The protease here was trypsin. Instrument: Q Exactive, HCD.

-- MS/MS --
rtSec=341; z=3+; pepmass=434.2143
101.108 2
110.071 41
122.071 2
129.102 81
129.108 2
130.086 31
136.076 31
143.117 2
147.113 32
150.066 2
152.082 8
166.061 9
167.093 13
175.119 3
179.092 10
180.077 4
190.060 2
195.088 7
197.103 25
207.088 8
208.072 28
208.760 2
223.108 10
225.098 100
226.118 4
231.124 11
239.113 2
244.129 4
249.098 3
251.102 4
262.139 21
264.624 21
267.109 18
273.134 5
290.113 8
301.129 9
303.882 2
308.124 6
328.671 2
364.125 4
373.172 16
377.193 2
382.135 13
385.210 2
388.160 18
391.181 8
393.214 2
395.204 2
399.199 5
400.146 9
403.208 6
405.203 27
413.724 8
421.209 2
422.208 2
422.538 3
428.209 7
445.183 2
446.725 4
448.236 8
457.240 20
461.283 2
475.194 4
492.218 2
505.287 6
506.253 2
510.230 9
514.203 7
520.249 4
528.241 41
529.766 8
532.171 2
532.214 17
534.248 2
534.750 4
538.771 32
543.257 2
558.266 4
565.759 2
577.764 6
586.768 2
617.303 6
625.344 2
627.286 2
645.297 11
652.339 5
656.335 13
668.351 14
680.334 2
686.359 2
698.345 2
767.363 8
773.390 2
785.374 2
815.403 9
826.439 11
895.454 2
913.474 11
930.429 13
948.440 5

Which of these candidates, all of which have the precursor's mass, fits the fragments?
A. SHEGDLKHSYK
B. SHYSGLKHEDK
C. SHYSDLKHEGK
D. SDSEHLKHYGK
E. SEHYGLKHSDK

The answer is B. Matched b and y ions: 5 for A, 21 for B, 11 for C, 3 for D and 5 for E.

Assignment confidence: confident, 99%
Interpreted peaks: imm(K) (101.108) | imm(H) (110.071) | y1-H2O+ (129.102) | y1-NH3+ (130.086) | imm(Y) (136.076) | y1+ (147.113) | a2+ (197.103) | b2-H2O+ (207.088) | internal-YS-CO (223.108) | b2+ (225.098) | internal-HE-CO (239.113) | y2-H2O+ (244.129) | internal-HE-H2O (249.098) | internal-YS (251.102) | y2+ (262.139) | y4++ (264.624) | internal-HE (267.109) | internal-HY-CO (273.134) | internal-YSG-H2O (290.113) | internal-HY (301.129) | internal-YSG (308.124) | y5++ (328.671) | internal-HED-H2O (364.125) | y3-H2O+ (373.172) | internal-KHE-H2O (377.193) | internal-HED (382.135) | y6++ (385.210) | b3+ (388.160) | y3+ (391.181) | internal-KHE (395.204) | y10+++ (405.203) | y7++ (413.724) | internal-YSGL (421.209) | parent-H2O+++ (428.209) | internal-HYSG (445.183) | b8-H2O++ (446.725) | y8-H2O++ (448.236) | y8++ (457.240) | b4+ (475.194) | y4-H2O+ (510.230) | b5-H2O+ (514.203) | b9++ (520.249) | y4+ (528.241) | y9-H2O++ (529.766) | b5+ (532.214) | y9++ (538.771) | b10++ (577.764) | a6+ (617.303) | b6-H2O+ (627.286) | b6+ (645.297) | y5+ (656.335) | b7+ (773.390) | y7+ (826.439) | y8-H2O+ (895.454) | y8+ (913.474)